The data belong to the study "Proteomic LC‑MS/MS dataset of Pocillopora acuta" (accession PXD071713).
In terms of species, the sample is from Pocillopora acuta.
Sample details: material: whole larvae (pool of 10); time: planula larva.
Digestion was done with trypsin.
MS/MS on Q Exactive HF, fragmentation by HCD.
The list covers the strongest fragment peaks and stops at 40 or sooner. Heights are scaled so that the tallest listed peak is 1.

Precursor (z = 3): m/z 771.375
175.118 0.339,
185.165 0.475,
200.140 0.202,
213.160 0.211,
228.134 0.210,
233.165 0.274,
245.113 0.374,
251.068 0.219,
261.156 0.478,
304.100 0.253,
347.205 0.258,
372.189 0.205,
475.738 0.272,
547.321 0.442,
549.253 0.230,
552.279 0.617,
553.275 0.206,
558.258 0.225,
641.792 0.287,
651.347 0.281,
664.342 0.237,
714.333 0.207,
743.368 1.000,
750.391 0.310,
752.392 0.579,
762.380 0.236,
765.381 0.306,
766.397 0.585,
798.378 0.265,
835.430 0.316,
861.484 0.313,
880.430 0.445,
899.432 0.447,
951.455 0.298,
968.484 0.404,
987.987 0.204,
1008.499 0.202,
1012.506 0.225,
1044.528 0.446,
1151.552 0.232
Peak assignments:
261.16	y2 +NK
552.28	y4 +YQ
651.35	y5 +V
752.39	y6 +T
899.43	y7 +M(+15.99)
1012.51	y8 +L
968.48	b9
558.26	b10^2 +M(+15.99)
372.19	y3-NH3
664.34	b6-NH3
835.43	b8-H2O
951.46	b9-NH3
475.74	b9-H2O^2
549.25	b10-H2O^2
641.79	b12-H2O^2
765.38	p-H2O^3
200.14	NL-CO internal
228.13	NL internal
Assignment: QEGRPITADM(+15.99)ANLM(+15.99)TVYQNK, probability 0.90
Modifications: oxidation on M10 and oxidation on M14
Molecular formula: C96H158N28O34S2
Intensity explained: 44%
Cleavages seen: 8 of 19
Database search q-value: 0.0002
Observed mass: 2311.103 Da
Residues whose order the peaks leave open: Q1-D9, A11-N12, Y17-Q18, N19-K20